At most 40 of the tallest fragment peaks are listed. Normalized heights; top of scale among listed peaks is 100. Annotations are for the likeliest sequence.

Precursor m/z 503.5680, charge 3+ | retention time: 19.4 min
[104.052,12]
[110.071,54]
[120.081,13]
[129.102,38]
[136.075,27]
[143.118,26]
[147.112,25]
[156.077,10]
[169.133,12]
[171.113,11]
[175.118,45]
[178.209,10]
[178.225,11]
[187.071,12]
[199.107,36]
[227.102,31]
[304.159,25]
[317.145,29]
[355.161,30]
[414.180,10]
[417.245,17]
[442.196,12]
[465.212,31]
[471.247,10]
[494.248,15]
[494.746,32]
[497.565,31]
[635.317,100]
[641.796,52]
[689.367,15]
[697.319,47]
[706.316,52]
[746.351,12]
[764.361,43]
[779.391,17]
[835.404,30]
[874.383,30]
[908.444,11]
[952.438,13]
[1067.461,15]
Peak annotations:
104.052 imm. M
175.118 y1
199.107 a2
227.102 b2
304.159 y2
417.245 y3
497.565 precursor-H2O^3+
635.317 y5
641.796 y11^2+
697.319 y12-H2O^2+
706.316 y12^2+
746.351 y6-H2O
764.361 y6
874.383 b8
952.438 y8
1067.461 y9
Likeliest peptide: PESKDSTEMSLER
Confidence in the match: confident
Mods: none
Monoisotopic mass: 1507.6824 Da
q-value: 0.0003
Stretches of unproven order: S3-K4, S6-T7, M9-S10

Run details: The sample: run type: standard; material: synthetic tryptic peptide pool. Spectra were recorded on Orbitrap Fusion ETD using HCD fragmentation. Material: synthetic peptides.